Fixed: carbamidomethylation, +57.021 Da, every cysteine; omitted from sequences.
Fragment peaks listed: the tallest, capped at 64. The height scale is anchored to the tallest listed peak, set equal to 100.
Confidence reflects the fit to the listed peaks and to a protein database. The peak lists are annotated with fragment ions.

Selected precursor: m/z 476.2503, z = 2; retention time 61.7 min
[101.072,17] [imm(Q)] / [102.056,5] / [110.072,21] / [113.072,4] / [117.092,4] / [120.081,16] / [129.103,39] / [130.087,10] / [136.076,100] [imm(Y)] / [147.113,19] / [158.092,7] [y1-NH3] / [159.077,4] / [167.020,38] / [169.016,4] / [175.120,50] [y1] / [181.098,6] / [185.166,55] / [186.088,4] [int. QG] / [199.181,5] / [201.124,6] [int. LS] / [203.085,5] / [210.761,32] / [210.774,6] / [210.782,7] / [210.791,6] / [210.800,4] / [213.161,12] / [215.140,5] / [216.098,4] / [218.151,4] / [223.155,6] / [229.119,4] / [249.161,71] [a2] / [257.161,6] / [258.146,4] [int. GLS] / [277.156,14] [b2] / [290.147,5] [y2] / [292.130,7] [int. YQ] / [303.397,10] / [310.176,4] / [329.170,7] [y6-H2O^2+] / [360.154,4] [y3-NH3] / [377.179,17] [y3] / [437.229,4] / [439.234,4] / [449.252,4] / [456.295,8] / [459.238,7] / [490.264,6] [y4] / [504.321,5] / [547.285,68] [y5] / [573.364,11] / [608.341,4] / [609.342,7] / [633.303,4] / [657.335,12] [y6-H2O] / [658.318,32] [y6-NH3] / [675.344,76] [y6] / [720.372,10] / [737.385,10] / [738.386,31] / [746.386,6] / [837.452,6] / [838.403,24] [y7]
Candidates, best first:
1. LYQGLSDR | near certain
Modified residues: none
Elemental formula: C41H66N12O14
Theoretical neutral mass: 950.4821 Da
Precursor error: +4.1 ppm
Share of listed intensity explained: 53%
Backbone bonds with an ion: 7 of 7
Taxon: Drosophila melanogaster
Residues the ladder does not order: none

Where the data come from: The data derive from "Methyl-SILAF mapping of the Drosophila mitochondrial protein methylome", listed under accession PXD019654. Sample from Drosophila melanogaster. Proteolytic enzyme: trypsin. Ion dissociation was performed by HCD.